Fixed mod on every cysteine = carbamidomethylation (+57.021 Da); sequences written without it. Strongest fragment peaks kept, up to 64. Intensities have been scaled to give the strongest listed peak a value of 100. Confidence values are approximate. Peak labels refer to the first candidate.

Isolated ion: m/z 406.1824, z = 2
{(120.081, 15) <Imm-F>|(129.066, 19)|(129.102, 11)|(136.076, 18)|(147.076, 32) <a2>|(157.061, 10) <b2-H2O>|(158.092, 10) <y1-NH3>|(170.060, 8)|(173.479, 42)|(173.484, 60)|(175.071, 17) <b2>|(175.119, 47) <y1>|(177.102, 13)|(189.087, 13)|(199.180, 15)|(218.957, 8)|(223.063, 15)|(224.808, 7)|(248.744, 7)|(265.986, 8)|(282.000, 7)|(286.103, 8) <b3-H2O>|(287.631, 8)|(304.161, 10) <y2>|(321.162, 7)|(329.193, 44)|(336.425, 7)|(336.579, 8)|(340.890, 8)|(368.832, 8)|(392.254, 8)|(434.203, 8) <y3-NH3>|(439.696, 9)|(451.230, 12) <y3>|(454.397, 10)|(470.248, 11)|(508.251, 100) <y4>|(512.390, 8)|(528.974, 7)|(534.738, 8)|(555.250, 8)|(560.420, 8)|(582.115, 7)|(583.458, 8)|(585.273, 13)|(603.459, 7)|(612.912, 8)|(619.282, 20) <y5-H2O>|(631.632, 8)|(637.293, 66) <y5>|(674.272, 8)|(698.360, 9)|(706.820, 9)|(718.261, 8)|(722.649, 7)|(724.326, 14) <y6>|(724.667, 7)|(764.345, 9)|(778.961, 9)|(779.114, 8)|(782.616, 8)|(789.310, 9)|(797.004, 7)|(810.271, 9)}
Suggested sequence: SSEGFER
Posterior probability: 99%
Other candidates: -
PTMs: none
Monoisotopic mass: 810.3508 Da
Error: -0.7 ppm
Protein: THUMP domain-containing protein (CHLRE_14g629550v5, A0A2K3CYK3)
Location: 279-285
Organism: Chlamydomonas reinhardtii
Neutral mass: 810.350 Da

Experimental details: Source species: Chlamydomonas reinhardtii. The sample: material: soluble secretome of mating gametes; extract: SDS-PAGE gel slice, tryptic digest. The digesting enzyme was trypsin. The measurements used Orbitrap Fusion as the mass spectrometer and HCD for fragmentation.